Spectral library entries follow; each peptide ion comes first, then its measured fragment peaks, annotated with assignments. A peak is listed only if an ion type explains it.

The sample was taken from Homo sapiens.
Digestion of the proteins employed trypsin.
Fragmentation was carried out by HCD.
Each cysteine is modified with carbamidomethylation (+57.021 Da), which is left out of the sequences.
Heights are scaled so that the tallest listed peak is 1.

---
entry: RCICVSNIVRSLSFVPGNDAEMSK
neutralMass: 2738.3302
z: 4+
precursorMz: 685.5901
x: [234.145, 269.125, 365.185, 384.152, 474.708, 494.229, 565.266, 584.230, 673.345, 680.295, 689.324, 729.892, 764.398, 773.405, 794.335, 837.931, 838.432, 846.938, 851.357, 896.474, 930.406, 948.410]
RelativeIntensity: [0.05, 0.04, 0.05, 0.10, 0.63, 0.04, 0.13, 0.06, 0.02, 0.05, 0.04, 0.05, 0.26, 0.33, 0.11, 0.04, 0.08, 0.87, 0.30, 0.50, 0.06, 1.00]
ann: ["y_2", "PGN internal", "y_3", "PGND internal", "y_9 2+", "y_4", "y_5", "PGNDAE internal", "b_11 2+", "y_6", "b_5", "b_12 2+", "b_13-H2O 2+", "b_13 2+", "y_7", "b_14-H2O 2+", "b_14-NH3 2+", "b_14 2+", "y_8", "b_15 2+", "y_9-H2O", "y_9"]
Chance of being right: 99%

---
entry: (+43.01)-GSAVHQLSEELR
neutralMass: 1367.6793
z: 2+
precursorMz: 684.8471
x: [110.072, 158.092, 170.056, 175.119, 188.066, 231.109, 237.135, 241.093, 259.104, 266.125, 271.175, 288.203, 358.172, 379.207, 417.245, 495.231, 506.264, 623.291, 633.321, 746.403, 856.449, 857.441, 874.463, 1011.521, 1110.589]
RelativeIntensity: [1.00, 0.10, 0.14, 0.47, 0.22, 0.08, 0.10, 0.62, 0.86, 0.29, 0.08, 0.55, 0.16, 0.06, 0.13, 0.19, 0.52, 0.14, 0.40, 0.62, 0.12, 0.22, 0.79, 0.92, 0.13]
ann: ["Imm-H", "y_1-NH3", "b_2-H2O", "y_1", "b_2", "a_3", "VH internal", "b_3-H2O", "b_3", "HQ internal", "y_2-NH3", "y_2", "b_4", "HQL internal", "y_3", "b_5", "y_8 2+", "b_6", "y_5", "y_6", "y_7-H2O", "y_7-NH3", "y_7", "y_8", "y_9"]
Chance of being right: 99%